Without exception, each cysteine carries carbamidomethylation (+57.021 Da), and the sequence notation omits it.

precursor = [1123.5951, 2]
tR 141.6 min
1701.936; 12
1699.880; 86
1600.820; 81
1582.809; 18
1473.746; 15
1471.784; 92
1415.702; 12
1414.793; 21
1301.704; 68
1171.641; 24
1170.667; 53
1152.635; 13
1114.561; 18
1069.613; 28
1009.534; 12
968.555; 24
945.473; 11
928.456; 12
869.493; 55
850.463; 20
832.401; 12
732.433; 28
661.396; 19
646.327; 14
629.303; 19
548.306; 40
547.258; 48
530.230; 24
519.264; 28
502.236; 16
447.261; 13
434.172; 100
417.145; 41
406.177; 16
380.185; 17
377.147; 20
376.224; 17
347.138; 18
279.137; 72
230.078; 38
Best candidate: DNFGIVEGLMTTVHAITATQK [0.99]
Formula: C98H160N26O32S; Precursor mass error: +15.3 ppm; Intensity explained: 76%; Cleavages seen: 17 of 20; Species: Homo sapiens; Observed mass: 2245.176 Da; Peptide ends: one end was not made by the enzyme; Residues whose order the peaks leave open: D1-N2, T19-K21
Fragment matches:
  376.22 y3
  447.26 y4
  548.31 y5
  661.40 y6
  732.43 y7
  869.49 y8
  968.56 y9
  1069.61 y10
  1170.67 y11
  1301.70 y12
  1414.79 y13
  1471.78 y14
  1600.82 y15
  850.46 y16++
  230.08 b2
  377.15 b3
  434.17 b4
  547.26 b5
  646.33 b6
  832.40 b8
  945.47 b9
  1152.64 y11-H2O
  417.15 b4-NH3
  530.23 b5-NH3
  629.30 b6-NH3
  928.46 b9-NH3
  406.18 a4
  519.26 a5
  1114.56 prec-H2O++

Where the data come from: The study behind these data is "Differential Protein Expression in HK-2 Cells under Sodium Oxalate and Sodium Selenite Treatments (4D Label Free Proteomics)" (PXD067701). Sample from Homo sapiens. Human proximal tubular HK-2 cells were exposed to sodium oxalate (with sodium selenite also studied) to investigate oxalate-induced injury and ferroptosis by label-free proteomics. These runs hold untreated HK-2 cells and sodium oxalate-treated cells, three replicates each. Digestion of the proteins employed trypsin. Mass spectrometer: Q Exactive. Fragmentation method: HCD.